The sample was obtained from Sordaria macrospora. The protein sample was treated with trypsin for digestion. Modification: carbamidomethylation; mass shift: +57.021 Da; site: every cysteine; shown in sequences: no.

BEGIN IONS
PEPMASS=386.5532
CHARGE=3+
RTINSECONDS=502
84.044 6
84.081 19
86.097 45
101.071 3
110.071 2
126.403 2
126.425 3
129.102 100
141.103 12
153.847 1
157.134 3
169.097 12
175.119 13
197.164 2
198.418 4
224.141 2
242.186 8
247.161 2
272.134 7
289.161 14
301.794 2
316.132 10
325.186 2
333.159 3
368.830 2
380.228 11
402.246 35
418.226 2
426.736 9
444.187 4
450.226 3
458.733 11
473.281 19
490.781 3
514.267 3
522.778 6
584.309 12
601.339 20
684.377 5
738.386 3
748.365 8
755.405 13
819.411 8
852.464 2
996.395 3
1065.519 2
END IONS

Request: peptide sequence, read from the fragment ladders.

Precursor m/z 386.5532 at 3+ works out to 1156.638 Da neutral mass.

From a start of water plus a proton (19.018), the y ions read from the C-terminal end:
y1 175.119: +156.101 = R
y2 289.161: +114.042 = N
y3 402.246: +113.085 = L/I
y4 473.281: +71.035 = A
y5 601.339: +128.058 = Q
y6 748.365: +147.026 = M(+15.99)
y7 819.411: +71.046 = A
MH+ minus the last y ion: 338.23 = a gap that this step does not resolve

The steps fix (338.23 Da)AM(+15.99)QALNR, where a mass stands for residues that they leave open. L is written for L/I.

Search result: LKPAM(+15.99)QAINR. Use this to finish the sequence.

338.23 = LKP (calculated 338.232)
Peptide mass: 1156.639 Da (calculated).

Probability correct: 0.99
Labelled peaks:
mz,ion
86.097,Imm-L/I
402.246,y3
601.339,y5
473.281,y4
84.081,Imm-K-NH3
289.161,y2
175.119,y1
584.309,y5-NH3
141.103,int(PA-CO)
169.097,int(PA)
458.733,y8^2+
316.132,int(PAM(+15.99))
426.736,b8-NH3^2+
748.365,y6
819.411,y7
242.186,b2
272.134,y2-NH3
522.778,y9^2+
84.044,Imm-Q-NH3
684.377,y6-CH4SO
444.187,int(PAM(+15.99)Q)
450.226,y8-NH3^2+
490.781,y9-CH4SO^2+
101.071,Imm-Q
514.267,y9-NH3^2+
738.386,b7-H2O
852.464,b8-NH3